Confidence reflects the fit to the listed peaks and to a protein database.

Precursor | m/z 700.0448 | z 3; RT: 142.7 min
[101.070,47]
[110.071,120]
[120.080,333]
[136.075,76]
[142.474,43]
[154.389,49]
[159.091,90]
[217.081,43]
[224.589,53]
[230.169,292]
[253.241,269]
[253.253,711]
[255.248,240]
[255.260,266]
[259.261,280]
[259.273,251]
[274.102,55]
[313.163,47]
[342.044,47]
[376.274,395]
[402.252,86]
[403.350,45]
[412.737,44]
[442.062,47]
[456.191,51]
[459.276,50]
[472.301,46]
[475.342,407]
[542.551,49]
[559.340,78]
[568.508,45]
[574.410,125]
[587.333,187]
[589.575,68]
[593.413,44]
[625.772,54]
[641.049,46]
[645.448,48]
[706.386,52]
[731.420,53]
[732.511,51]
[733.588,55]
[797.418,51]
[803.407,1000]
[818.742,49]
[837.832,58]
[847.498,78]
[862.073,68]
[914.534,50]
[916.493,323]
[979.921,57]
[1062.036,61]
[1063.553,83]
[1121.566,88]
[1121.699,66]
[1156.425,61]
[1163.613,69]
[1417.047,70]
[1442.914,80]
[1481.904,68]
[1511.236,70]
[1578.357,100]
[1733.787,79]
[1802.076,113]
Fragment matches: y1+ +K(tmt) at 376.274 | y2+ +V at 475.342 | y3+ +V at 574.410 | y4+ +A at 645.448 | y6+ +SD at 847.498 | b2+ +(tmt)-AT at 402.252 | b3+ +G at 459.276 | b4+ +Q at 587.333 | b6+ +TD at 803.407 | b7+ +L at 916.493 | b8+ +F at 1063.553 | a4+ at 559.340 | int(SDA) at 274.102 | Imm-Q at 101.070 | Imm-F at 120.080 | intact tag at 230.169
Possible sequences:
#1 (tmt)-ATGQTDLFGMSDAVVK(tmt): firm
Modified residues: a TMT 6/10/11-plex tag on the N-terminus and a TMT 6/10/11-plex tag on K16
Monoisotopic mass: 2097.1182 Da
Bonds covered: 11 of 15
Protein: Coatomer subunit alpha (MGAL_10B085042, A0A8B6EAM9)
Protein's organism: Mytilus galloprovincialis

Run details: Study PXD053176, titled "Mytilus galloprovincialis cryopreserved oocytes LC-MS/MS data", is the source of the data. The biological source of the sample is Mytilus galloprovincialis. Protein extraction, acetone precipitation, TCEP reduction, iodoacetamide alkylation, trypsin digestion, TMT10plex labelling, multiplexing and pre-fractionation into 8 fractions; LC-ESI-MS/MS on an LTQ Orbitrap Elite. Experimental condition: material: oocytes; multiplexed conditions: seawater control, DMSO 1.5 M, ethylene glycol 1.5 M, each cryoprotectant with flash freezing or monitored slow freezing; fraction: 5. Proteins were cut into peptides with trypsin. The instrument used was LTQ Orbitrap Elite.